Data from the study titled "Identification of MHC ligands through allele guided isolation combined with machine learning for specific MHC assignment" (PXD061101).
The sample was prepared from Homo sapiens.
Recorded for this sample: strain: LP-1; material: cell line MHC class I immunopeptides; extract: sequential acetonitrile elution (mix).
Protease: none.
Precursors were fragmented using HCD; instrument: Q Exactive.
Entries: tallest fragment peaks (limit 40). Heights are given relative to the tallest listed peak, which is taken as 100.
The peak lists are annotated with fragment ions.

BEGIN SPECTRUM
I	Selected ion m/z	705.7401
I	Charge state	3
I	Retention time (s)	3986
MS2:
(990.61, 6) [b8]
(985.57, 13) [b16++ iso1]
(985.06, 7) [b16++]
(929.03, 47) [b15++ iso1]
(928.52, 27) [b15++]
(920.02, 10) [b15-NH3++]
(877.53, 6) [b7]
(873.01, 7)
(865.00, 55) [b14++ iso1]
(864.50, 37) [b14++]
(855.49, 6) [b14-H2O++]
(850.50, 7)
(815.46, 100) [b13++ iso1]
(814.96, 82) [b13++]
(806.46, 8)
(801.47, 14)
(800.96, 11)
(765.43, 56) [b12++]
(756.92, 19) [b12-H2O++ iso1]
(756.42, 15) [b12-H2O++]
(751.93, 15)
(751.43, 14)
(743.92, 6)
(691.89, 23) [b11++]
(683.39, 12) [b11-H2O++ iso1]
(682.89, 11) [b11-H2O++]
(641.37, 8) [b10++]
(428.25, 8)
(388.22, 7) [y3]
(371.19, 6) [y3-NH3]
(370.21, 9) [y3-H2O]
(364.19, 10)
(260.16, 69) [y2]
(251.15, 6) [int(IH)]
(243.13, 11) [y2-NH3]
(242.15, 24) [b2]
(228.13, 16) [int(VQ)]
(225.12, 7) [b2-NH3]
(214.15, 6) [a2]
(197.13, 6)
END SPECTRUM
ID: LQKKEIHLYQTFVVQLQ
P(correct): 0.90
Formula: C99H159N25O26; Calculated mass: 2114.1888 Da; Error: +4.6 ppm; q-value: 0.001; Organism: Homo sapiens; Observed mass: 2114.198 Da; Order not shown by the fragments: L1-Q2, K3-H7, Y9-Q10